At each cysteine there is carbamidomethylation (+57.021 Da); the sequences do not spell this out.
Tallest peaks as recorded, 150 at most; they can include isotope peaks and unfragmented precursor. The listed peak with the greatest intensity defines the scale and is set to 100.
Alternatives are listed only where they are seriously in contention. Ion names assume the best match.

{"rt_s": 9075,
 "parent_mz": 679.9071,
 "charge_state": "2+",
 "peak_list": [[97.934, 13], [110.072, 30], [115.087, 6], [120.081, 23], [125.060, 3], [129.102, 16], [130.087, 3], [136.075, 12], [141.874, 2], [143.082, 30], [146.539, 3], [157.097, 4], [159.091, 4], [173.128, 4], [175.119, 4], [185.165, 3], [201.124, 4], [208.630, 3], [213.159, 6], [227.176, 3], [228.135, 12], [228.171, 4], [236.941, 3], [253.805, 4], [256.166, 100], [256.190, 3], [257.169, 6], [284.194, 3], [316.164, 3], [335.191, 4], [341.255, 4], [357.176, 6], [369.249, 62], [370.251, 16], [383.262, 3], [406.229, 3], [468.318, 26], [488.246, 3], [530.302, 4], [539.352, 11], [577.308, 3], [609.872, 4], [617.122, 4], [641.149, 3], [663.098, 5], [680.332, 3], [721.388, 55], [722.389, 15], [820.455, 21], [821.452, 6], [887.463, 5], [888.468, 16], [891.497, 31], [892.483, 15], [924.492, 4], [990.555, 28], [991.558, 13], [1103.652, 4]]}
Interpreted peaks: a1 at 115.09; immonium F at 120.08; y1-H2O at 129.10; y1-NH3 at 130.09; b1 at 143.08; internal LV-CO at 185.17; internal LV at 213.16; internal LL at 227.18; a2 at 228.17; b2 at 256.17; b2 iso1 at 257.17; internal LVA at 284.19; internal PAF at 316.16; y3 at 335.19; a3 at 341.26; b3 at 369.25; b3 iso1 at 370.25; internal LVAV at 383.26; y4 at 406.23; b4 at 468.32; b5 at 539.35; y7 at 721.39; y7 iso1 at 722.39; y8 at 820.46; y8 iso1 at 821.45; y9 at 891.50; y10 at 990.56; y10 iso1 at 991.56; y11 at 1103.65
Call: [Carbamyl]-VLLVAVPAFATSK (prob. 90%)
Modifications: carbamylation on the N-terminus; Molecular formula: C64H107N15O17; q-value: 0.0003; Source protein: DNA polymerase delta subunit 2 (NEMVEDRAFT_v1g244660, A7SEA6); Position in protein: 462-474; Order not fixed by the main ion series: P7-F9, T11-K13

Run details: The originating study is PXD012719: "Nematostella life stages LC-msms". Source species: Nematostella vectensis. Proteolysis: trypsin. Note that the data were acquired on Q Exactive with HCD fragmentation.